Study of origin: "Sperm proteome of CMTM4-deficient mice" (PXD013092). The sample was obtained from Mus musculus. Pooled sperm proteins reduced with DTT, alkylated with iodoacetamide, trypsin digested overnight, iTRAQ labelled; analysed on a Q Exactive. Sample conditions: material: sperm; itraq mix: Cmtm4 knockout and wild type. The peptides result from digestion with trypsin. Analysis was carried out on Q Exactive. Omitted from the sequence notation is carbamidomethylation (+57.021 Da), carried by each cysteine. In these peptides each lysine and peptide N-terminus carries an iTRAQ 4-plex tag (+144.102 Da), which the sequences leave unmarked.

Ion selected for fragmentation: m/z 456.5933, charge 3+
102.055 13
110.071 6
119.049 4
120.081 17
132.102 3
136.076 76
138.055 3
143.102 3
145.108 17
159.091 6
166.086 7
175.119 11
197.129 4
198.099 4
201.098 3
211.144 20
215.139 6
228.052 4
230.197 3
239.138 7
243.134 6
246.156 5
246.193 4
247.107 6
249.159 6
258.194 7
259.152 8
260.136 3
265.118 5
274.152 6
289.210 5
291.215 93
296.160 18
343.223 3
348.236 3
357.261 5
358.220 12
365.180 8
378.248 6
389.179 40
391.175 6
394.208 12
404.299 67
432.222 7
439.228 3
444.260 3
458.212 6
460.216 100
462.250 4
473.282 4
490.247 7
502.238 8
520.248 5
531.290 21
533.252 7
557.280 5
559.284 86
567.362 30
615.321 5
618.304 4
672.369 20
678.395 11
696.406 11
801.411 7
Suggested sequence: EDAVLEYLK
P(correct): 99%
Explained intensity: 69%; Backbone bonds with an ion: 8 of 8; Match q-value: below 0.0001; Protein match: Moesin (Msn, P26041); Taxon: Mus musculus; Observed mass: 1366.758 Da
Identified fragments: 102.055 -> immonium E; 136.076 -> immonium Y; 145.108 -> whole tag; 215.139 -> LE-CO internal; 243.134 -> LE internal; 246.156 -> a1+; 274.152 -> b1+; 291.215 -> y1+; 389.179 -> b2+; 404.299 -> y2+; 432.222 -> a3+; 460.216 -> b3+; 531.290 -> a4+; 559.284 -> b4+; 567.362 -> y3+; 672.369 -> b5+; 678.395 -> y4-H2O+; 696.406 -> y4+; 801.411 -> b6+